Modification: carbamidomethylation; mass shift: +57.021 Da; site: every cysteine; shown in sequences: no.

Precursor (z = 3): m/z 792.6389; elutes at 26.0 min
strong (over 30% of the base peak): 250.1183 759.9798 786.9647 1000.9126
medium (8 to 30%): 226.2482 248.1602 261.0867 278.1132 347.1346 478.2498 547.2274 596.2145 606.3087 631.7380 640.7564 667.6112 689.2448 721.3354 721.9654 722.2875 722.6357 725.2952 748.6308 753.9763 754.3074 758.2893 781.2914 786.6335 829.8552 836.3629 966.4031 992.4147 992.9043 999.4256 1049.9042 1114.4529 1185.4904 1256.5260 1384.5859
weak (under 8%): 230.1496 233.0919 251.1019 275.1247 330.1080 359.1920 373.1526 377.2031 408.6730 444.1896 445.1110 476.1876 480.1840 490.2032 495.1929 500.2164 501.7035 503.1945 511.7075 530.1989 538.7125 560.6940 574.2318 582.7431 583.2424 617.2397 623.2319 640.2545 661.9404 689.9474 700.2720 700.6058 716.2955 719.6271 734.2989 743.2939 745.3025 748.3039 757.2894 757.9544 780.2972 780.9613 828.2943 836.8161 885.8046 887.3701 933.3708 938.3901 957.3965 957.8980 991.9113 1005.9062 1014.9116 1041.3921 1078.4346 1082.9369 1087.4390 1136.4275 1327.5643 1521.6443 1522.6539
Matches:
1) NYS(+79.97)GTDHHGAAADYDDQTETK, very strong, 98%
Formula: C94H135N28O43P
Calculated monoisotopic mass: 2374.8975 Da
Precursor error: -1.1 ppm
Share of listed intensity explained: 67%
Cleavages seen: 17 of 20
Stretches of unproven order: N1-Y2, G4-T5, T20-K21
Fragment annotation:
230.1496	y2-H2O
248.1602	y2
250.1183	a2
261.0867	b2-NH3
275.1247	internal HH
278.1132	b2
347.1346	b3-H3PO4
359.1920	y3-H2O
377.2031	y3
445.1110	b3
476.1876	b9-H3PO4++
478.2498	y4
500.2164	y8++
511.7075	b10-H3PO4++
547.2274	b11-H3PO4++
560.6940	b10++
582.7431	b12-H3PO4++
583.2424	b12-H3PO4++ M+1
596.2145	b11++
606.3087	y5
631.7380	b12++
640.2545	b13-H3PO4++
640.7564	b13-H3PO4++ M+1
689.2448	b13++
700.2720	y19+++
700.6058	y19+++ M+1
721.3354	y6
757.2894	b7-H3PO4
759.9798	precursor-H3PO4+++
786.6335	precursor-H2O+++
786.9647	precursor-NH3+++
828.2943	b15++
829.8552	y15++
836.3629	y7
836.8161	b16-H3PO4++
885.8046	b16++
887.3701	y16++
957.3965	y18-H2O++
957.8980	y18-NH3++
966.4031	y18++
999.4256	y8
1000.9126	y19-H3PO4++
1041.3921	y19-NH3++
1049.9042	y19++
1114.4529	y9
1185.4904	y10
1256.5260	y11
1327.5643	y12
1384.5859	y13
1521.6443	y14
1522.6539	y14 M+1

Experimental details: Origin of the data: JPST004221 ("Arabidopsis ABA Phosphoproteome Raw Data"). The material is from Arabidopsis thaliana. Recorded for this sample: strain: Col-0; genotype: wild type; material: root; treatment: abscisic acid (ABA); dose: 50 µM; time: 0 min; extract: phosphopeptide enrichment (HAMMOC). The protease used was trypsin. Recorded with HCD fragmentation (instrument: Q Exactive).